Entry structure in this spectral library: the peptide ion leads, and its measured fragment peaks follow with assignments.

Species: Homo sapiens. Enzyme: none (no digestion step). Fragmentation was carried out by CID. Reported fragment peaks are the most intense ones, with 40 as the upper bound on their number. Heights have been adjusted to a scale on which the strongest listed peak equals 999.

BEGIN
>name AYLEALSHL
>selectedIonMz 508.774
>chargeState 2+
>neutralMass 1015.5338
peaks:
mz=207.113 | abundance=387 | id=a2; mz=228.134 | abundance=146; mz=229.118 | abundance=70;
mz=235.108 | abundance=330 | id=b2; mz=246.145 | abundance=169; mz=269.161 | abundance=126 | id=y2;
mz=343.198 | abundance=127; mz=345.214 | abundance=96; mz=348.192 | abundance=194 | id=b3;
mz=356.193 | abundance=292 | id=y3; mz=391.724 | abundance=160 | id=y7++; mz=434.222 | abundance=193 | id=b8-H2O++;
mz=443.227 | abundance=519 | id=b8++; mz=449.741 | abundance=111; mz=457.241 | abundance=103;
mz=458.297 | abundance=83; mz=459.301 | abundance=89; mz=469.277 | abundance=274 | id=y4;
mz=477.235 | abundance=173 | id=b4; mz=490.222 | abundance=81; mz=490.269 | abundance=102;
mz=490.372 | abundance=229; mz=491.215 | abundance=161; mz=540.315 | abundance=421 | id=y5;
mz=548.272 | abundance=170 | id=b5; mz=557.257 | abundance=91; mz=558.260 | abundance=117;
mz=560.309 | abundance=111; mz=651.348 | abundance=81 | id=y6-H2O; mz=657.332 | abundance=77;
mz=661.357 | abundance=272 | id=b6; mz=669.358 | abundance=637 | id=y6; mz=670.818 | abundance=348;
mz=674.353 | abundance=113; mz=748.389 | abundance=126 | id=b7; mz=769.410 | abundance=143;
mz=770.413 | abundance=481; mz=782.442 | abundance=999 | id=y7; mz=885.448 | abundance=859 | id=b8;
mz=898.472 | abundance=287
END
Probability correct: 0.99

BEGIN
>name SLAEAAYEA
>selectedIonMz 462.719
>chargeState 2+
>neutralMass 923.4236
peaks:
mz=151.136 | abundance=30; mz=166.086 | abundance=39; mz=178.246 | abundance=30;
mz=182.081 | abundance=45; mz=201.087 | abundance=145 | id=y2-H2O; mz=219.098 | abundance=75 | id=y2;
mz=260.088 | abundance=90; mz=269.113 | abundance=99; mz=293.114 | abundance=80 | id=int(YE);
mz=364.151 | abundance=74 | id=y3-H2O; mz=382.161 | abundance=671 | id=y3; mz=382.197 | abundance=61;
mz=401.203 | abundance=234 | id=b4; mz=418.196 | abundance=148; mz=429.089 | abundance=313;
mz=432.732 | abundance=32; mz=435.189 | abundance=45 | id=y4-H2O; mz=444.221 | abundance=48;
mz=445.120 | abundance=999; mz=472.240 | abundance=85 | id=b5; mz=524.237 | abundance=270 | id=y5;
mz=525.273 | abundance=80 | id=b6-H2O; mz=531.801 | abundance=33; mz=542.221 | abundance=84;
mz=543.278 | abundance=842 | id=b6; mz=546.741 | abundance=40; mz=553.772 | abundance=32;
mz=553.851 | abundance=72; mz=582.751 | abundance=31; mz=583.315 | abundance=87;
mz=583.567 | abundance=87; mz=629.280 | abundance=90; mz=655.306 | abundance=117;
mz=664.331 | abundance=127; mz=706.342 | abundance=230 | id=b7; mz=706.425 | abundance=57;
mz=724.316 | abundance=53 | id=y7; mz=742.338 | abundance=79; mz=778.421 | abundance=31;
mz=835.385 | abundance=441 | id=b8
END
Probability correct: 0.99

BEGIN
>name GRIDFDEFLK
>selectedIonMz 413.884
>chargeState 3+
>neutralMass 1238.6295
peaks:
mz=120.081 | abundance=46 | id=imm. F; mz=147.113 | abundance=67 | id=y1; mz=173.129 | abundance=57;
mz=201.123 | abundance=35; mz=233.165 | abundance=197; mz=260.197 | abundance=45 | id=y2;
mz=261.160 | abundance=75; mz=263.103 | abundance=33; mz=281.161 | abundance=154;
mz=295.158 | abundance=117 | id=b5++; mz=301.140 | abundance=53; mz=326.171 | abundance=71 | id=y5++;
mz=329.157 | abundance=210; mz=338.675 | abundance=34; mz=343.667 | abundance=62 | id=b6-H2O++;
mz=352.672 | abundance=187 | id=b6++; mz=360.196 | abundance=224; mz=382.135 | abundance=78;
mz=396.227 | abundance=57; mz=399.706 | abundance=51 | id=y6++; mz=399.746 | abundance=110;
mz=427.303 | abundance=65; mz=432.703 | abundance=34; mz=442.241 | abundance=96 | id=b4;
mz=481.722 | abundance=32 | id=b8-H2O++; mz=490.726 | abundance=36 | id=b8++; mz=491.244 | abundance=999;
mz=513.781 | abundance=51; mz=519.294 | abundance=48; mz=523.256 | abundance=51;
mz=529.331 | abundance=101; mz=536.309 | abundance=202 | id=y4; mz=538.260 | abundance=40 | id=b9-H2O++;
mz=547.271 | abundance=99 | id=b9++; mz=547.784 | abundance=101; mz=589.310 | abundance=60 | id=b5;
mz=599.351 | abundance=33; mz=626.363 | abundance=115; mz=651.336 | abundance=135 | id=y5;
mz=713.395 | abundance=58
END
Probability correct: 0.98

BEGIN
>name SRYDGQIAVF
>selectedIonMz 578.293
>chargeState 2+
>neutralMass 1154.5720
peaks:
mz=265.155 | abundance=78 | id=y2; mz=283.129 | abundance=43; mz=384.177 | abundance=93;
mz=414.222 | abundance=50; mz=429.746 | abundance=32; mz=437.214 | abundance=42 | id=b8-H2O++;
mz=439.210 | abundance=23; mz=446.219 | abundance=199 | id=b8++; mz=465.282 | abundance=23;
mz=470.275 | abundance=34; mz=473.243 | abundance=30; mz=478.235 | abundance=34;
mz=479.279 | abundance=152; mz=481.756 | abundance=135; mz=486.748 | abundance=205 | id=b9-H2O++;
mz=487.243 | abundance=171 | id=b9-NH3++; mz=488.285 | abundance=50; mz=495.279 | abundance=111;
mz=495.754 | abundance=999 | id=b9++; mz=522.230 | abundance=63 | id=b4; mz=522.268 | abundance=36;
mz=560.812 | abundance=218; mz=635.388 | abundance=45; mz=674.399 | abundance=54;
mz=700.410 | abundance=46; mz=707.311 | abundance=49 | id=b6; mz=756.440 | abundance=22;
mz=773.467 | abundance=301; mz=820.396 | abundance=102 | id=b7; mz=858.485 | abundance=40;
mz=874.514 | abundance=102; mz=875.467 | abundance=22; mz=876.464 | abundance=72;
mz=877.410 | abundance=80; mz=891.432 | abundance=323 | id=b8; mz=894.479 | abundance=24;
mz=975.439 | abundance=27; mz=975.560 | abundance=42; mz=989.551 | abundance=32;
mz=990.499 | abundance=182 | id=b9
END
Probability correct: 0.99

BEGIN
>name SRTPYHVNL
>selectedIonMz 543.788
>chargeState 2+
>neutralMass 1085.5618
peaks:
mz=226.082 | abundance=77; mz=244.093 | abundance=107; mz=246.145 | abundance=90 | id=y2;
mz=310.176 | abundance=76; mz=313.114 | abundance=76; mz=357.688 | abundance=200;
mz=371.685 | abundance=451 | id=b6++; mz=407.222 | abundance=110; mz=421.220 | abundance=537 | id=b7++;
mz=426.199 | abundance=70; mz=427.277 | abundance=101; mz=443.321 | abundance=86;
mz=461.753 | abundance=109; mz=470.256 | abundance=145; mz=477.796 | abundance=845;
mz=478.241 | abundance=723 | id=b8++; mz=478.734 | abundance=624; mz=482.273 | abundance=71 | id=y4;
mz=486.802 | abundance=183; mz=487.242 | abundance=129; mz=495.293 | abundance=76;
mz=515.331 | abundance=95; mz=521.276 | abundance=118; mz=524.295 | abundance=187;
mz=525.771 | abundance=83; mz=526.268 | abundance=86; mz=605.305 | abundance=210 | id=b5;
mz=628.611 | abundance=442; mz=628.862 | abundance=999; mz=629.112 | abundance=803;
mz=634.259 | abundance=75; mz=642.362 | abundance=160; mz=661.404 | abundance=84;
mz=675.816 | abundance=110; mz=728.406 | abundance=148; mz=742.364 | abundance=383 | id=b6;
mz=755.446 | abundance=80; mz=809.465 | abundance=85; mz=841.426 | abundance=371 | id=b7;
mz=842.478 | abundance=230
END
Probability correct: 0.99